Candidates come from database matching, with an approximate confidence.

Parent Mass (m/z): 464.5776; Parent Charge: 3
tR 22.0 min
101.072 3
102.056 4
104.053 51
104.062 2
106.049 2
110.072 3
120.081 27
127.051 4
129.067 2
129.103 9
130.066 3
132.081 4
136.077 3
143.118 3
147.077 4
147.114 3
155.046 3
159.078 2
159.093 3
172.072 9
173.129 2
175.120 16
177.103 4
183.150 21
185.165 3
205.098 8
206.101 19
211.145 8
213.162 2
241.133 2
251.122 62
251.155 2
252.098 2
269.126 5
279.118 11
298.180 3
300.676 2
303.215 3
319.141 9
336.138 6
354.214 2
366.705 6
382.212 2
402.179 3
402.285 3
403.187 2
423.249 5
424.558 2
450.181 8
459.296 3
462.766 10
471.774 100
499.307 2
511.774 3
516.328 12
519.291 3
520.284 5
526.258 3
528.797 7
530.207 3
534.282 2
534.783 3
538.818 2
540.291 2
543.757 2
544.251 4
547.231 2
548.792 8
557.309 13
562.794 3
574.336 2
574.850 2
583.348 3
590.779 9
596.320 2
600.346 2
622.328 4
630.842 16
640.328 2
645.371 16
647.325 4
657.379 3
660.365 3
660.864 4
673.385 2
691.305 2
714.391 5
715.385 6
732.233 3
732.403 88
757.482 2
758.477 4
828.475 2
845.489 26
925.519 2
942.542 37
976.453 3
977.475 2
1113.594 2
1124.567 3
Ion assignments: 175.120 y1; 303.215 y2; 402.285 y3; 516.328 y4; 645.371 y5; 732.403 y6; 366.705 y6++; 845.489 y7; 423.249 y7++; 942.542 y8; 471.774 y8++; 528.797 y9++; 557.309 y10++; 630.842 y11++; 279.118 b2; 336.138 b3; 450.181 b4; 547.231 b5; 714.391 y6-H2O; 925.519 y8-NH3; 462.766 y8-H2O++; 520.284 y9-NH3++; 548.792 y10-NH3++; 622.328 y11-NH3++; 530.207 b5-NH3; 251.122 a2; 172.072 internal GN; 177.103 internal FG-CO; 183.150 internal PL-CO; 205.098 internal FG; 211.145 internal PL; 269.126 internal GNP; 298.180 internal PLS; 319.141 internal FGN; 382.212 internal GNPL; 102.056 imm(E); 104.053 imm(M); 120.081 imm(F)
Plausible peptides:
1. MFGNPLSENVKR, probability 0.99
Mods: none
Matched intensity: 76%
Source protein: DNA-directed RNA polymerase subunit Rpo7 (rpo7, Q6M032)
Location: 17-28
Species: Methanococcus maripaludis
Precursor neutral mass: 1390.711 Da

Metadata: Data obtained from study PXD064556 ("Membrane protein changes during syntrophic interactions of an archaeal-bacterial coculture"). The study's record names Nitratidesulfovibrio vulgaris str. Hildenborough and Methanococcus maripaludis S2. Digest: trypsin. The fragmentation method was HCD, and the measurements were made on Orbitrap Exploris 480.